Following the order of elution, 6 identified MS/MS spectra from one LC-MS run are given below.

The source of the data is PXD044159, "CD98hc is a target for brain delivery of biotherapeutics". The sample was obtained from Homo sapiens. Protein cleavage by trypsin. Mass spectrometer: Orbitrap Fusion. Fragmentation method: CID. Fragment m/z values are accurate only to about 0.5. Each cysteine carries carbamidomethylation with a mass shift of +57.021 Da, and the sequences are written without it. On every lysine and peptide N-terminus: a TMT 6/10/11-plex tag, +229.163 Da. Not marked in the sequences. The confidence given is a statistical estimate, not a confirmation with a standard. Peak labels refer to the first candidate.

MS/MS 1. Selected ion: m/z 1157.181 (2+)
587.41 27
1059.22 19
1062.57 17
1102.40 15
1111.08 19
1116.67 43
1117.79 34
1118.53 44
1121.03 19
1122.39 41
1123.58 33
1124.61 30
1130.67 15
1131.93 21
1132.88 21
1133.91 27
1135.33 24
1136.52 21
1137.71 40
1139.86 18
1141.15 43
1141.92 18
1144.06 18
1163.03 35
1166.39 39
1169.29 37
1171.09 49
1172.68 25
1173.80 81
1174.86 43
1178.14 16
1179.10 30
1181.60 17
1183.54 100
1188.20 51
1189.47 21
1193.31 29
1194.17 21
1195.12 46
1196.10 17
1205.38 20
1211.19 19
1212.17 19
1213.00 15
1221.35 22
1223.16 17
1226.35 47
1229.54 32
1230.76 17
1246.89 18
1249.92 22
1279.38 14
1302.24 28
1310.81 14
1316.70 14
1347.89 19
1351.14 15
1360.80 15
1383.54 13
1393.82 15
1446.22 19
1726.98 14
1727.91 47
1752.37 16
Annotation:
1310.81: y10
1726.98: y14
587.41: b1
1116.67: b6
1229.54: b7
1117.79: b6 iso1
Leading candidate: KPFTAILYGNGPGYK
Probability correct: 0.90
Mods: only the fixed ones; Chemical formula: C102[13C]12H176N21[15N]3O26; Theoretical neutral mass: 2312.3501 Da; Intensity explained: 9%; Taxon: Homo sapiens

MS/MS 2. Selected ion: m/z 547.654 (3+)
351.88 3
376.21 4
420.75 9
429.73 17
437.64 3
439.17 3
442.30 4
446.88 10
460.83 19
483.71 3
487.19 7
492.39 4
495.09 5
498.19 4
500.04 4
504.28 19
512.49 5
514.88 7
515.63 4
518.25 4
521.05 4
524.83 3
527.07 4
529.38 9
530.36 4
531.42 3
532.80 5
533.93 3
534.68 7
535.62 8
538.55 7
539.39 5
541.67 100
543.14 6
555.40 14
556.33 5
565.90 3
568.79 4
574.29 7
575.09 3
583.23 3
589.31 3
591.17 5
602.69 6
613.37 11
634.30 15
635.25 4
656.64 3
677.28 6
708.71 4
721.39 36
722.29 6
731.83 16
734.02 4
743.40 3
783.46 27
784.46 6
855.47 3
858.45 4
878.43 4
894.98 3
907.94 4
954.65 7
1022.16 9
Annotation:
487.19: y4
634.30: y5
721.39: y6
858.45: y7
429.73: y7++
442.30: b2
555.40: b3
783.46: b5
460.83: b6++
504.28: b7++
613.37: b9++
420.75: y7-H2O++
541.67: p-H2O+++
556.33: b3 iso1
635.25: y5 iso1
722.29: y6 iso1
784.46: b5 iso1
Leading candidate: IVLPMHSFAQLR
Probability correct: 0.99
Mods: only the fixed ones; Chemical formula: C73[13C]4H126N19[15N]O17S; Theoretical neutral mass: 1639.9435 Da; Intensity explained: 57%; Taxon: Homo sapiens

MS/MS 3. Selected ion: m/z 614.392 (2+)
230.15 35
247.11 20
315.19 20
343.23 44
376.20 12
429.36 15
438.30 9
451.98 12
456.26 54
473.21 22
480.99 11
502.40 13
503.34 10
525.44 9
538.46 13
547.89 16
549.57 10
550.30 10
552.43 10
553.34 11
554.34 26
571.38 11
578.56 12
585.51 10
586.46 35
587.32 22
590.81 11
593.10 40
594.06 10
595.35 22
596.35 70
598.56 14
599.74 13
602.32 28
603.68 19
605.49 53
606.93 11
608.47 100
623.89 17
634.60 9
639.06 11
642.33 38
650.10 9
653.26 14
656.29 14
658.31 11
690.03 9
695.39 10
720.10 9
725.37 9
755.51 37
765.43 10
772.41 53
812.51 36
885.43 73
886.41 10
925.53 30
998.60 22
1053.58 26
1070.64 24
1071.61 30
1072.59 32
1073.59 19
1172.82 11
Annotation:
473.21: y4
586.46: y5
772.41: y6
885.43: y7
343.23: b1
456.26: b2
642.33: b3
755.51: b4
812.51: b5
925.53: b6
1053.58: b7
438.30: b2-H2O
315.19: a1
605.49: p-H2O++
886.41: y7 iso1
Leading candidate: LLWIGLQR
Probability correct: 0.99
Mods: only the fixed ones; Chemical formula: C56[13C]4H99N14[15N]O12; Theoretical neutral mass: 1226.7702 Da; Intensity explained: 38%; Taxon: Homo sapiens

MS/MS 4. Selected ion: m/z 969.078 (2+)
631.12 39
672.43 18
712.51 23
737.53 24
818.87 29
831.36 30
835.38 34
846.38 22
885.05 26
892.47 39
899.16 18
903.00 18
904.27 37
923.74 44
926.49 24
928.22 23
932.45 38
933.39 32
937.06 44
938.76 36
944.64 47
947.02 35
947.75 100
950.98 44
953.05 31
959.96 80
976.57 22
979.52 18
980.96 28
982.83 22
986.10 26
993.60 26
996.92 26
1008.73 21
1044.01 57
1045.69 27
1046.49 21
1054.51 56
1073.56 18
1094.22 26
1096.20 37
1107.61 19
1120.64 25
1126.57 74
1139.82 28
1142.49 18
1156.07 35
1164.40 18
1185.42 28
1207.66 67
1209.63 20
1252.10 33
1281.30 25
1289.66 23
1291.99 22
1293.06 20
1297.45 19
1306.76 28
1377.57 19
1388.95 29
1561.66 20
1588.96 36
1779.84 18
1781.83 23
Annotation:
892.47: y6
993.60: y7
1207.66: y9
1306.76: y10
831.36: b6
1561.66: b13
1289.66: y10-NH3
926.49: b7-H2O
1126.57: b9-H2O
959.96: p-H2O++
Leading candidate: MAQAVTLTVAQAFK
Probability correct: 0.90
Mods: only the fixed ones; Chemical formula: C82[13C]8H151N19[15N]2O23S; Theoretical neutral mass: 1936.1221 Da; Intensity explained: 20%; Taxon: Homo sapiens

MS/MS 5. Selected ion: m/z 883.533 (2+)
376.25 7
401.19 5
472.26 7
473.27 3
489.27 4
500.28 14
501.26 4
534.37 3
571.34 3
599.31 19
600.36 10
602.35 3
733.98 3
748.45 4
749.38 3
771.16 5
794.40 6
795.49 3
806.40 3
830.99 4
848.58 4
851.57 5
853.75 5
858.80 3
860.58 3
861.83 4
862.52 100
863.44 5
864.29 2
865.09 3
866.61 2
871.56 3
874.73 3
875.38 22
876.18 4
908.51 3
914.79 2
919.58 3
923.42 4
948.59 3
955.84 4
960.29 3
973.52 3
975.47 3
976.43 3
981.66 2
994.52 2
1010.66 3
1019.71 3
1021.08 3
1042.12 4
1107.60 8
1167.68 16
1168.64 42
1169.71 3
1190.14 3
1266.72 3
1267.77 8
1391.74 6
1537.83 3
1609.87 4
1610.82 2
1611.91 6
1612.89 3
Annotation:
376.25: y1
489.27: y2
794.40: y5
1167.68: y8
1266.72: y9
401.19: b3
500.28: b4
599.31: b5
571.34: a5
875.38: p-NH3++
501.26: b4 iso1
600.36: b5 iso1
795.49: y5 iso1
Leading candidate: GGGVVPYLGTFLK
Probability correct: 0.90
Mods: only the fixed ones; Chemical formula: C79[13C]8H138N16[15N]2O20; Theoretical neutral mass: 1765.0544 Da; Intensity explained: 27%; Taxon: Homo sapiens

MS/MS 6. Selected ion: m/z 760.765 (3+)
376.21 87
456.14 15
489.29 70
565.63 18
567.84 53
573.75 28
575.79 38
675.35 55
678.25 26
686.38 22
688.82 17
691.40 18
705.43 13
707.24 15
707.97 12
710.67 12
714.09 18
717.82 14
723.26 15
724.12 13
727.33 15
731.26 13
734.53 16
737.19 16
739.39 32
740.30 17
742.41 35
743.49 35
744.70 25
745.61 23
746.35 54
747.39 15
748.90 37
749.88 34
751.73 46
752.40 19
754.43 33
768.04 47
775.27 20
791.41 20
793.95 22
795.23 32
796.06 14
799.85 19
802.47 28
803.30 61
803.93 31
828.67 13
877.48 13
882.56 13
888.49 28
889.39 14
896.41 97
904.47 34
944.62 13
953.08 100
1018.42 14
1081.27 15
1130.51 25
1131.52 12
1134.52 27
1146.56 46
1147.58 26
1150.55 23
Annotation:
376.21: y1
489.29: y2
675.35: y3
746.35: y4
1134.52: y7
567.84: y7++
688.82: y9++
678.25: b4
791.41: b5
904.47: b6
1018.42: b7
1146.56: b8
573.75: b8++
686.38: b10++
768.04: b11++
803.30: b12++
896.41: b13++
953.08: b14++
747.39: y4 iso1
1147.58: b8 iso1
Leading candidate: M[Oxidation]STLLINQPQYAWLK
Probability correct: 0.99
Mods: oxidation on M1; Chemical formula: C100[13C]8H172N22[15N]2O27S; Theoretical neutral mass: 2279.2754 Da; Intensity explained: 49%; Taxon: Homo sapiens